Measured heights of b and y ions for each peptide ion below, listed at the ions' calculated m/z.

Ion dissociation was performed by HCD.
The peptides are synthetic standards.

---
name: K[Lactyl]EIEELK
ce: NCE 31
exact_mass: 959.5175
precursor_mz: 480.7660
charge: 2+
mz_values: [631.366,760.409,147.113,260.197,330.166,518.282,389.239,701.335,443.250,572.293,286.650,351.171]
intensity_values: [100,73,71,63,54,26,21,18,17,13,3,1]
annotation: ["y5","y6","y1","y2","b2","y4","y3","b5","b3","b4","b4++","b5++"]

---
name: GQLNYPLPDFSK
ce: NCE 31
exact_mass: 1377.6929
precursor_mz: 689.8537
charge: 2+
mz_values: [803.430,186.087,593.293,966.493,147.113,299.171,234.145,576.278,381.213,1193.620,706.377,496.240,1080.536,413.214,402.219,483.750,786.414,998.494,1145.563]
intensity_values: [100,95,89,23,17,16,15,14,12,9,7,7,7,7,3,2,2,1,1]
annotation: ["y7","b2","y5","y8","y1","b3","y2","b5","y3","y10","y6","y4","y9","b4","y7++","y8++","b7","b9","b10"]

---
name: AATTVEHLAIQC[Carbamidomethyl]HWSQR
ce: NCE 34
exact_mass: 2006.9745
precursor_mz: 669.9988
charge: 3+
mz_values: [175.119,1185.558,873.378,718.354,576.289,713.348,143.081,1114.521,1001.437,390.210,782.875,1298.642,933.457,832.410,593.283,244.129,710.347,649.825,444.245,303.178]
intensity_values: [100,58,47,45,33,31,28,26,26,23,18,17,17,15,12,11,11,9,9,8]
annotation: ["y1","y9","y6","y11++","y4","y5","b2","y8","y7","y3","y12++","y10","y15++","y13++","y9++","b3","b7","y10++","b5","y2"]

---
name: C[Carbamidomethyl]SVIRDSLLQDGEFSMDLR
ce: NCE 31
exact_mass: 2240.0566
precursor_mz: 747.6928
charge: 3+
mz_values: [288.203,931.467,1069.462,1044.551,621.302,768.371,954.435,175.119,818.383,534.270,1197.521,409.695,466.237,731.350,1172.609,248.070,403.230,616.324,347.138,897.413,586.808,644.322,997.504,737.354,1287.636,947.970,384.689,1473.700,1041.020,460.222,1310.604,366.179,1344.658,655.806,672.832,1510.721]
intensity_values: [100,62,48,48,48,46,38,23,21,17,16,14,13,13,12,11,9,8,7,7,5,4,4,4,3,3,3,2,2,2,2,2,1,1,1,1]
annotation: ["y2","b8","y9","b9","y5","y6","y8","y1","b7","y4","y10","b7++","b8++","b6","b10","b2","y3","b5","b3","y7","b10++","b11++","y17++","b13++","b11","y16++","y6++","b13","y18++","b4","y11","b6++","b12","y11++","b12++","y13"]

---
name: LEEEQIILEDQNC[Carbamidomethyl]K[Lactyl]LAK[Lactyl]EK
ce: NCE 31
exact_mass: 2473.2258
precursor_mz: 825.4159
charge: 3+
mz_values: [547.309,243.134,742.362,476.271,660.393,860.509,629.278,147.113,276.155,501.219,855.446,372.177,753.859,430.758,999.988,866.943,968.530,1181.078,330.700,689.338,1097.573,510.773,1020.539,1134.582]
intensity_values: [100,99,70,67,64,56,55,47,39,37,34,30,16,14,12,7,5,4,3,2,2,1,1,1]
annotation: ["y4","b2","b6","y3","y5","y6","b5","y1","y2","b4","b7","b3","y11++","y6++","b16++","y13++","b8","y18++","y5++","y10++","b9","y7++","y7","y8"]

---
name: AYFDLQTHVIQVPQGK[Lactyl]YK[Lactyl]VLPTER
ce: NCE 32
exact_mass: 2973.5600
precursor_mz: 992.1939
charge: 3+
mz_values: [502.262,780.425,615.346,1077.594,1559.843,1188.605,1415.732,714.414,914.531,1334.731,1075.521,175.119,235.108,976.452,1316.663,829.959,405.209,1277.710,539.301,738.346,1462.790,304.162,839.393,538.264,658.835,708.370,610.287,1068.594,497.203,949.494,594.806,488.730,1031.026,731.899,1786.970,667.869,1697.865,457.769,1897.981,1900.054,382.176,1400.731,1658.911,1512.785]
intensity_values: [100,73,53,47,42,39,39,38,37,32,27,26,25,21,19,9,8,8,7,5,5,5,4,4,4,4,3,3,3,3,2,2,2,2,1,1,1,1,1,1,1,1,1,1]
annotation: ["y4","y12++","y5","y8","y12","b10","b12","y6","y7","y10","b9","y1","b2","b8","b11","y13++","y3","y9","y8++","b6","y11","y2","b7","b9++","b11++","b12++","b5","y17++","b4","b16++","b10++","b8++","b17++","y11++","y14","y10++","b15","y7++","b16","y15","b3","b23++","y13","b13"]

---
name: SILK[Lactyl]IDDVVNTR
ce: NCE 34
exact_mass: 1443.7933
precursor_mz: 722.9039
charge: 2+
mz_values: [931.484,818.400,201.123,1131.600,314.207,588.346,175.119,1244.684,703.373,489.278,390.210,514.324,276.167,429.234,622.846]
intensity_values: [100,65,41,40,33,26,23,21,19,12,10,9,5,3,2]
annotation: ["y8","y7","b2","y9","b3","y5","y1","y10","y6","y4","y3","b4","y2","b7++","y10++"]